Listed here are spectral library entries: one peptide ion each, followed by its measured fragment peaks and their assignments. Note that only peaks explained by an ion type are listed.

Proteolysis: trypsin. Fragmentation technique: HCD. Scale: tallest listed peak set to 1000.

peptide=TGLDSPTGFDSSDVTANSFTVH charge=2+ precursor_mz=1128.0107
156.077;1000 <y1>,
159.076;150 <b2>,
171.113;111 <int. GL>,
199.108;99 <int. PT>,
203.066;101 <int. DS>,
255.145;255 <y2>,
272.161;113 <b3>,
286.140;114 <int. GLD>,
356.194;211 <y3>,
387.187;182 <b4>,
456.209;142 <b5-H2O>,
474.220;180 <b5>,
503.264;134 <y4>,
518.224;245 <int. PTGFD>,
590.294;183 <y5>,
605.257;158 <int. PTGFDS>,
704.336;254 <y6>,
711.330;75 <b8-H2O>,
775.374;282 <y7>,
858.404;87 <b9-H2O>,
882.894;111 <y17-NH3^2>,
891.404;385 <y17^2>,
934.918;73 <y18^2>,
935.421;95 <y18^2 isotope>,
975.488;176 <y9>,
1177.548;185 <y11>,
1264.579;288 <y12>,
1379.609;447 <b14>,
1526.673;157 <y14>,
1583.701;311 <y15>,
1764.763;87 <y17-NH3>,
1781.809;324 <y17>
P(correct): 99%

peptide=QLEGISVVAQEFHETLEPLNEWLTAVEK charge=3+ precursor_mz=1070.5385
120.081;367 <imm F>,
129.102;316 <y1-H2O>,
147.113;241 <y1>,
159.092;263 <imm W>,
187.071;329 <int. EG>,
214.155;1000 <a2>,
224.140;191 <b2-H2O>,
225.123;314 <b2-NH3>,
242.150;521 <b2>,
325.188;202 <int. PLN>,
354.166;228 <b3-NH3>,
371.192;226 <b3>,
375.226;208 <y3>,
411.188;476 <b4-NH3>,
446.262;234 <y4>,
454.232;235 <int. EPLN>,
524.274;222 <b5-NH3>,
547.311;395 <y5>,
660.395;238 <y6>,
846.470;223 <y7>,
947.473;240 <b17-NH3^2>,
1064.886;250 <prec-NH3^3>,
1242.140;210 <y21^2>,
1299.693;780 <y11>,
1326.663;199 <y23-NH3^2>,
1335.186;338 <y23^2>,
1335.687;734 <y23^2 isotope>,
1420.731;276 <b13-H2O>,
1428.742;295 <y12>,
1642.859;200 <y14>
P(correct): 90%

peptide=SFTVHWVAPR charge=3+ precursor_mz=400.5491
120.081;402 <imm F>,
159.092;105 <imm W>,
173.129;176 <int. TV-CO>,
175.119;75 <y1>,
201.123;37 <int. TV>,
207.113;1000 <a2>,
235.108;67 <b2>,
237.134;59 <int. VH>,
255.145;78 <y2-NH3>,
272.172;79 <y2>,
296.150;60 <int. HW-CO>,
306.169;28 <y5-NH3^2>,
320.173;40 <int. TVH-H2O>,
324.145;68 <int. HW>,
326.181;25 <y3-NH3>,
338.182;176 <int. TVH>,
343.209;168 <y3>,
383.211;580 <y6^2>,
423.214;25 <int. VHW>,
432.747;44 <y7^2>,
442.277;361 <y4>,
483.269;109 <y8^2>,
547.797;39 <y9-H2O^2>,
556.804;35 <y9^2>,
628.357;579 <y5>,
765.416;212 <y6>,
864.486;21 <y7>
P(correct): 99%

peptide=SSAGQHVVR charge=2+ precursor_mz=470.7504
129.066;313 <int. AG>,
131.082;157 <int. SA-CO>,
147.077;584 <a2>,
157.061;363 <b2-H2O>,
158.093;85 <y1-NH3>,
159.077;143 <int. SA>,
175.072;484 <b2>,
175.119;740 <y1>,
228.098;352 <b3-H2O>,
255.661;282 <y4^2>,
274.188;351 <y2>,
311.178;129 <y5-NH3^2>,
348.202;377 <y6^2>,
373.256;398 <y3>,
375.206;118 <y7-NH3^2>,
383.720;724 <y7^2>,
418.231;82 <y8-H2O^2>,
427.236;524 <y8^2>,
461.748;156 <prec-H2O^2>,
510.315;860 <y4>,
540.250;80 <a6>,
568.248;95 <b6>,
638.374;237 <y5>,
667.315;81 <b7>,
678.371;135 <y6-NH3>,
695.396;1000 <y6>,
749.409;79 <y7-NH3>,
766.433;902 <y7>,
853.466;108 <y8>
P(correct): 99%

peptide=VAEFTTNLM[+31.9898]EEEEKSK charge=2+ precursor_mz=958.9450
120.081;180 <imm F>,
129.102;299 <y1-H2O>,
143.118;455 <a2>,
147.113;104 <y1>,
171.113;1000 <b2>,
201.087;243 <int. AE>,
231.114;110 <int. FT-H2O>,
234.145;353 <y2>,
249.123;244 <int. FT>,
272.160;86 <a3>,
277.119;122 <int. EF>,
300.156;823 <b3>,
348.155;125 <int. AEF>,
362.240;211 <y3>,
419.229;145 <a4>,
447.225;112 <b4>,
491.283;191 <y4>,
620.325;146 <y5>,
735.836;163 <y12^2>,
749.368;156 <y6>,
809.371;208 <y13^2>,
864.884;91 <y14-H2O^2>,
873.894;155 <y14^2>,
878.413;196 <y7>,
909.416;86 <y15^2>,
909.912;133 <y15^2 isotope>,
950.437;121 <prec-NH3^2>,
1041.441;485 <y8>,
1154.526;347 <y9>,
1251.544;106 <y10-NH3>,
1268.569;519 <y10>,
1352.598;118 <y11-NH3>,
1369.617;702 <y11>,
1453.645;113 <y12-NH3>,
1470.665;692 <y12>,
1617.734;270 <y13>,
1746.785;89 <y14>
P(correct): 90%

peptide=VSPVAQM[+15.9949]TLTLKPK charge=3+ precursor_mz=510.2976
129.102;1000 <y1-H2O>,
130.086;219 <y1-NH3>,
147.113;361 <y1>,
159.112;453 <a2>,
187.108;354 <b2>,
226.155;106 <y2-H2O>,
244.166;565 <y2>,
268.167;85 <int. PVA>,
372.263;97 <y3>,
396.226;102 <int. PVAQ>,
573.833;114 <y10^2>,
586.394;329 <y5>,
671.894;162 <y12^2>,
699.480;96 <y6>
P(correct): 98%